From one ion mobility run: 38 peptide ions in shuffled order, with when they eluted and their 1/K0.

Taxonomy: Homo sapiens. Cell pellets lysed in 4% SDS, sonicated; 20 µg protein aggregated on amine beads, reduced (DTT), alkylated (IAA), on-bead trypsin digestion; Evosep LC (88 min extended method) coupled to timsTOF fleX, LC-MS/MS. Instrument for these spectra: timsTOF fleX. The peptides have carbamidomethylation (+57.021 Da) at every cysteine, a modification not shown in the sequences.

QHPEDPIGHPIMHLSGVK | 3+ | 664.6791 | 20.0 min | 0.871
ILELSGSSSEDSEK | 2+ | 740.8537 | 15.2 min | 0.980
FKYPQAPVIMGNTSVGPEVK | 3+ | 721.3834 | 38.5 min | 0.886
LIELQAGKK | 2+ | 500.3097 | 7.1 min | 0.853
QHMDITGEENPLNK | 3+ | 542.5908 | 18.5 min | 0.757
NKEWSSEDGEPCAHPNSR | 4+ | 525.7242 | 5.8 min | 0.828
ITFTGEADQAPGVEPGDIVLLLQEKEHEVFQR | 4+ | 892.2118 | 78.3 min | 1.051
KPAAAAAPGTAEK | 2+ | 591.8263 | 3.9 min | 0.912
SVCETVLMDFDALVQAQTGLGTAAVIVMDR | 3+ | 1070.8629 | 81.1 min | 1.096
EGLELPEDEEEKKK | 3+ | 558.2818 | 11.1 min | 0.778
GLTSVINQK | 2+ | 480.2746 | 14.7 min | 0.814
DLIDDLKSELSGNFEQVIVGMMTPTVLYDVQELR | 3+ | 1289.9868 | 81.7 min | 1.144
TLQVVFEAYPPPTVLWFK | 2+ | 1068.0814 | 79.6 min | 1.227
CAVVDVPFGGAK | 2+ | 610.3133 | 30.8 min | 0.904
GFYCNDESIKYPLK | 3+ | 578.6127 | 29.0 min | 0.860
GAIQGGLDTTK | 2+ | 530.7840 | 6.6 min | 0.844
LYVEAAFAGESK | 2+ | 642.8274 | 31.9 min | 0.917
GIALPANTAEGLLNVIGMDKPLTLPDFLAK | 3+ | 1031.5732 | 79.9 min | 1.067
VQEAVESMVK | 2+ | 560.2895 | 14.1 min | 0.853
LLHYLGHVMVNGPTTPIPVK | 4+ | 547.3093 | 36.2 min | 0.909
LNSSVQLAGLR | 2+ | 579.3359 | 26.1 min | 0.873
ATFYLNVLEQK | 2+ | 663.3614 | 50.3 min | 0.946
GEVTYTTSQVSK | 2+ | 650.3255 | 6.6 min | 0.906
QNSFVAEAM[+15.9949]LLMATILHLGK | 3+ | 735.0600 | 81.0 min | 0.969
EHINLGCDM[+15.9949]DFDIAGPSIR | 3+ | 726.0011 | 41.4 min | 0.863
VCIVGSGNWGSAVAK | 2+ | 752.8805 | 33.0 min | 0.998
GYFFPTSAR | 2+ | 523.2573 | 33.3 min | 0.832
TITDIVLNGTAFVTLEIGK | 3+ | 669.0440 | 79.9 min | 0.933
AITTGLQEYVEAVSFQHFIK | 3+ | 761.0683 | 74.7 min | 0.986
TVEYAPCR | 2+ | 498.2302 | 6.3 min | 0.794
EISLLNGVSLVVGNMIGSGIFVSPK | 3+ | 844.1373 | 81.1 min | 1.090
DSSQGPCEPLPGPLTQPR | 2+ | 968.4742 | 30.8 min | 1.107
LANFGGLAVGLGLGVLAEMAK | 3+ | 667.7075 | 81.0 min | 0.941
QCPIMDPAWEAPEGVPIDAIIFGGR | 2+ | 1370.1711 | 79.7 min | 1.339
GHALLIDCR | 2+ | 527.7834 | 11.8 min | 0.845
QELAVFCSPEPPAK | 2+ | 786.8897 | 33.2 min | 0.994
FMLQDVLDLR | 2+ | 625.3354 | 72.5 min | 0.943
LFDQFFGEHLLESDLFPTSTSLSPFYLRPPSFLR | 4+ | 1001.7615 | 79.8 min | 1.029